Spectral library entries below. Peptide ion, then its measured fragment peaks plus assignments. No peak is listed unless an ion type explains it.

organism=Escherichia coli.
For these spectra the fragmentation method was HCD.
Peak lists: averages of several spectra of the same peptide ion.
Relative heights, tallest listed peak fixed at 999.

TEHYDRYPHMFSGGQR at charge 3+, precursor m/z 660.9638
158.093/60 (y_1-NH3)
175.120/289 (y_1)
186.088/114 (internal GQ)
203.104/312 (a_2)
207.125/72 (internal PH-CO)
231.099/120 (b_2)
235.120/105 (internal PH)
267.110/74 (internal EH)
273.136/144 (internal HY-CO)
301.131/155 (internal HY)
350.147/107 (b_3-H2O)
368.158/362 (b_3)
401.680/81 (b_6++)
417.222/154 (y_4)
460.216/61 (y_8++)
483.211/181 (b_7++)
504.255/424 (y_5)
508.743/82 (y_9++)
531.738/172 (b_8++)
584.269/717 (y_14+++)
600.268/393 (b_9++)
627.284/76 (y_15+++)
646.247/82 (b_5)
651.324/880 (y_6)
655.295/106 (parent-NH3+++)
665.789/95 (b_10++)
668.325/416 (y_11++)
725.838/339 (y_12++)
782.365/785 (y_7)
798.861/109 (y_13-NH3++)
807.371/999 (y_13++)
875.901/539 (y_14++)
919.425/204 (y_8)
937.421/55 (a_7)
965.415/170 (b_7)
1016.479/162 (y_9)
1179.541/46 (y_10)
Est. probability: 0.99

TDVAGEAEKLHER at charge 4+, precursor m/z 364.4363
101.071/137 (internal AG-CO)
102.056/346 (immonium E)
110.072/999 (immonium H)
129.066/426 (internal AG)
143.118/267 (internal VA-CO)
159.077/71 (internal GE-CO)
171.113/144 (internal VA)
175.119/510 (y_1)
187.072/226 (internal GE)
187.108/979 (internal DV-CO)
189.088/270 (a_2)
215.103/233 (internal DV)
217.081/377 (b_2)
251.151/116 (internal LH)
304.162/190 (y_2)
341.703/153 (y_5++)
357.178/70 (internal VAGE)
397.220/169 (y_6-H2O++)
406.227/124 (y_6++)
441.220/451 (y_3)
441.743/469 (y_7++)
497.260/199 (y_8-H2O++)
534.775/887 (y_9++)
554.305/590 (y_4)
555.300/256 (y_4 iso1)
561.292/183 (y_10-H2O++)
570.294/909 (y_10++)
682.398/296 (y_5)
811.445/195 (y_6)
882.481/128 (y_7)
Est. probability: 0.99

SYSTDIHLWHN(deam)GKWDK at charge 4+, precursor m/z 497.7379
147.113/156 (y_1)
159.092/56 (immonium W)
223.107/999 (a_2)
251.102/90 (b_2)
262.139/61 (y_2)
286.102/70 (internal STD-H2O)
304.112/54 (internal STD)
364.234/16 (internal IHL)
366.177/67 (internal DIH)
448.217/64 (y_3)
479.261/30 (internal DIHL)
633.335/117 (y_5)
748.363/101 (y_6)
885.427/43 (y_7)
1071.498/50 (y_8)
1184.577/16 (y_9)
Est. probability: 0.99